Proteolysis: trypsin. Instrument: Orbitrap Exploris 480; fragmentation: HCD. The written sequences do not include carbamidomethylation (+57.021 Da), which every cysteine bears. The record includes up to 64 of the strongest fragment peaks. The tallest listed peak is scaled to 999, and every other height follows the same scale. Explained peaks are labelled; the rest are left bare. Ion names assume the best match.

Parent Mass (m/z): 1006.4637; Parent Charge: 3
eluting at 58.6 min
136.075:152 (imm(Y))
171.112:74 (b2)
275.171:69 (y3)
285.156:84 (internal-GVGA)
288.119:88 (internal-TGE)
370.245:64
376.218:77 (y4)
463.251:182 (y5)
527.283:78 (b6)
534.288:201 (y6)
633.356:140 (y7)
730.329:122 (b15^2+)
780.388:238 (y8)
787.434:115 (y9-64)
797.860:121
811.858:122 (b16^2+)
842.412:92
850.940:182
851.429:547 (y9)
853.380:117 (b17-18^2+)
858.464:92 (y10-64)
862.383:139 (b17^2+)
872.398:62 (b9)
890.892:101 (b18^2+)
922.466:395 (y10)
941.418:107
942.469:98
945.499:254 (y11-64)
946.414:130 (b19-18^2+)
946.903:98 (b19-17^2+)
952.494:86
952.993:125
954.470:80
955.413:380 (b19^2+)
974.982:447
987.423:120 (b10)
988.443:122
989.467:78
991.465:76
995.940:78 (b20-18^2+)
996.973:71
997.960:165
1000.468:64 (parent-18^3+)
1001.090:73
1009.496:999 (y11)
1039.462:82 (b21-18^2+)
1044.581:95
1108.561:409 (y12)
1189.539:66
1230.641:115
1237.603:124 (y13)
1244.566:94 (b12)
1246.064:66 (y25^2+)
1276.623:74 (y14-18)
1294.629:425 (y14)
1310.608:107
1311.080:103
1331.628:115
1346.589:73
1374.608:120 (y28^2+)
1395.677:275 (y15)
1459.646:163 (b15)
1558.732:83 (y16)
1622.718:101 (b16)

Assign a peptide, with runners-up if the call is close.
IGVGAENCADKESGAYTGEVSAAM(ox)VASTGAK (99%)

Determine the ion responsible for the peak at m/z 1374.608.
Ion: y28^2+. m/z: 1374.608. Corresponds to the last 28 residues (GAENCADKESGAYTGEVSAAMVASTGAK), charge 2+.

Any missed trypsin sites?
The missed-cleavage count is 1, with no cut after K11.

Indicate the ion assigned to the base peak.
The ion observed at m/z 1009.496 is y11. It represents the last 11 residues (SAAMVASTGAK), charge 1+.

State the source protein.
Triosephosphate isomerase (tpiA, A0A414LFT1, Bacteroides intestinalis), residues 60 to 90.